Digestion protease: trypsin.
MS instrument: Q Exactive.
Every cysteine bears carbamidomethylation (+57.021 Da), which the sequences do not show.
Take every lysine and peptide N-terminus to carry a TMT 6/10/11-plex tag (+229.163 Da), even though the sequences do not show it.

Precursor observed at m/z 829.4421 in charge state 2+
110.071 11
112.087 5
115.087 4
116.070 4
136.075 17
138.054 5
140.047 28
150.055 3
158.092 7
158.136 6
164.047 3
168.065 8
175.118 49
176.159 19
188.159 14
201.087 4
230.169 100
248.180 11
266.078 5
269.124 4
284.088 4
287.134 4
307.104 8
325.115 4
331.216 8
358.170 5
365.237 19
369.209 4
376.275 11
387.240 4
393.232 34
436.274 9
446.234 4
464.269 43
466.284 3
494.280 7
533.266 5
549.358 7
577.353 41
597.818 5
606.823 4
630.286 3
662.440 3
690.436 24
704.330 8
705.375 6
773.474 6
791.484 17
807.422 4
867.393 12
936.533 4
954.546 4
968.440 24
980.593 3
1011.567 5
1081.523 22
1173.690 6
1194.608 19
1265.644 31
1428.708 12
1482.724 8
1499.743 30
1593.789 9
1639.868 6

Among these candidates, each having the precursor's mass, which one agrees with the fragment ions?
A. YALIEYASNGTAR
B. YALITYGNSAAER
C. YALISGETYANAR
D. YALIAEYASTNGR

B fits best. Matched b and y ion counts: 10 for A, 16 for B, 10 for C and 10 for D.

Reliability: 99%
Assigned peaks: {"230.169": "tag ion", "175.118": "y1", "464.269": "b2", "577.353": "b3", "393.232": "b1", "1265.644": "y12", "968.440": "y9", "690.436": "b4", "1081.523": "y10", "1194.608": "y11", "365.237": "a1", "136.075": "imm. Y", "791.484": "b5", "867.393": "y8", "436.274": "a2", "704.330": "y7", "158.092": "y1-NH3", "549.358": "a3", "773.474": "b5-H2O", "112.087": "imm. R-NH3", "358.170": "y3-NH3", "533.266": "y5", "1011.567": "b7", "446.234": "y4", "287.134": "y2-NH3", "201.087": "AE internal", "936.533": "b6-H2O", "954.546": "b6", "630.286": "y6-NH3", "662.440": "a4"}